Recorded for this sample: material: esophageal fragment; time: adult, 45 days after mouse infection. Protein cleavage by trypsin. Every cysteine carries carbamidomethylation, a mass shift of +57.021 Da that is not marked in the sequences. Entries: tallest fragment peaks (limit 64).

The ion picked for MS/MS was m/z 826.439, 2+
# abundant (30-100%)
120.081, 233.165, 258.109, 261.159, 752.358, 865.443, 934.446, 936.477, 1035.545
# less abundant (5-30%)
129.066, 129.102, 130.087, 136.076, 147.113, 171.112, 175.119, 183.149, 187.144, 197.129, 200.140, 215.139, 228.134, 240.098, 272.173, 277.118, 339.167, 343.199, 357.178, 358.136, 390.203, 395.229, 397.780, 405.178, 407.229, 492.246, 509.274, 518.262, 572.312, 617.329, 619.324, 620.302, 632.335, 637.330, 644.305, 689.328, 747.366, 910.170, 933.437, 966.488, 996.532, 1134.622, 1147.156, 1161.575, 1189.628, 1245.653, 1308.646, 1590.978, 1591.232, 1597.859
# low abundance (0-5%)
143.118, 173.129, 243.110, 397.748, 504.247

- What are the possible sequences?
  LFEQVVAIDQNFTK, probability 0.99

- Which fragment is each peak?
  imm(F) 120.081; y1-H2O 129.102; y1-NH3 130.087; internal VA-CO 143.118; y1 147.113; internal VA 171.112; internal QV-CO 200.140; internal QV 228.134; a2 233.165; internal EQ-H2O 240.098; internal QN 243.110; internal EQ 258.109; b2 261.159; internal FE 277.118; internal EQV-H2O 339.167; internal EQV 357.178; internal DQN 358.136; b3 390.203; y3 395.229; internal FEQ 405.178; y4-NH3 492.246; internal FEQV 504.247; y4 509.274; b4 518.262; b5 617.329; y5-H2O 619.324; y5-NH3 620.302; y5 637.330; y6 752.358; y7 865.443; y8 936.477; y9 1035.545; y10 1134.622; y11-NH3 1245.653

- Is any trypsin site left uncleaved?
  The peptide contains none.

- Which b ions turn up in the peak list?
  b2, b3, b4 and b5.